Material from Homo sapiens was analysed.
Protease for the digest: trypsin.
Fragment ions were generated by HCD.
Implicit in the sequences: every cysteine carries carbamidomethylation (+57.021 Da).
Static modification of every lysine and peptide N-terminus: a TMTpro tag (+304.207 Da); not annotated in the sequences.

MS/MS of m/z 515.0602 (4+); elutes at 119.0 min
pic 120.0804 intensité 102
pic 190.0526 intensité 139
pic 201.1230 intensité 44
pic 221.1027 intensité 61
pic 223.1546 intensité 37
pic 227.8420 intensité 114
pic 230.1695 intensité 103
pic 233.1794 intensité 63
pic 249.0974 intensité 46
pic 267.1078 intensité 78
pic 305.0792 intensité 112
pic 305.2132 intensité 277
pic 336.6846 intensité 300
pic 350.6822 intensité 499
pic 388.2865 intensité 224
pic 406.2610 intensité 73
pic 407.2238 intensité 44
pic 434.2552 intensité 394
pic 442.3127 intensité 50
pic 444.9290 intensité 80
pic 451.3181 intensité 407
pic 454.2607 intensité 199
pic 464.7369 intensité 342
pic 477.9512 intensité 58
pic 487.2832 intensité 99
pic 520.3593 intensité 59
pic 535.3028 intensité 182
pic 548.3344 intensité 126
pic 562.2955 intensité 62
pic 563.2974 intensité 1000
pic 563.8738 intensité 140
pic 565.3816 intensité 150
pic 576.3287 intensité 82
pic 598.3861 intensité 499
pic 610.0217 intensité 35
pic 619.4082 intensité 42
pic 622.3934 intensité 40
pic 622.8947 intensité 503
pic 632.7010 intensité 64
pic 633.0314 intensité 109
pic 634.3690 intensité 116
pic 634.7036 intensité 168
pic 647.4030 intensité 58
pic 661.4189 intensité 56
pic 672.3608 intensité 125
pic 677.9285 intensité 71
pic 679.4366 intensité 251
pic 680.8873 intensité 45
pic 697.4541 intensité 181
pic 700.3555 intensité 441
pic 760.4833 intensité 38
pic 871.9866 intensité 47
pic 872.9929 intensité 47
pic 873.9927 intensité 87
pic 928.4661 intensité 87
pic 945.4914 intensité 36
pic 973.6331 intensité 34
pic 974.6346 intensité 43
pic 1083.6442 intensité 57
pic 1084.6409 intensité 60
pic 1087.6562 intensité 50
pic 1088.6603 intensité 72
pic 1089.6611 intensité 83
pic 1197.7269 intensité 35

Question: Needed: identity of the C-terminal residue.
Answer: Residue: lysine (K).

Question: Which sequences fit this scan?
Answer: EEHIDKVFK [very high, 99%]

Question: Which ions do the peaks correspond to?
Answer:
* 120.0804 = imm F
* 249.0974 = int(EH-H2O)
* 267.1078 = int(EH)
* 305.2132 = intact tag
* 350.6822 = b3^2+
* 406.2610 = a1
* 407.2238 = b4^2+
* 434.2552 = b1
* 451.3181 = y1
* 454.2607 = b6^3+
* 464.7369 = b5^2+
* 487.2832 = b7^3+
* 535.3028 = a2
* 548.3344 = int(DK)
* 563.2974 = b2
* 565.3816 = y4^2+
* 598.3861 = y2
* 622.8947 = y5^2+
* 647.4030 = int(DKV)
* 661.4189 = int(IDK)
* 672.3608 = a3
* 679.4366 = y6^2+
* 680.8873 = b6^2+
* 697.4541 = y3
* 700.3555 = b3
* 760.4833 = int(IDKV)
* 928.4661 = b5

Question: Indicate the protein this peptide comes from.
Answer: Alpha-taxilin (TXLNA, P40222), residues 320 to 328; the same sequence is also encoded elsewhere (other genes: 1).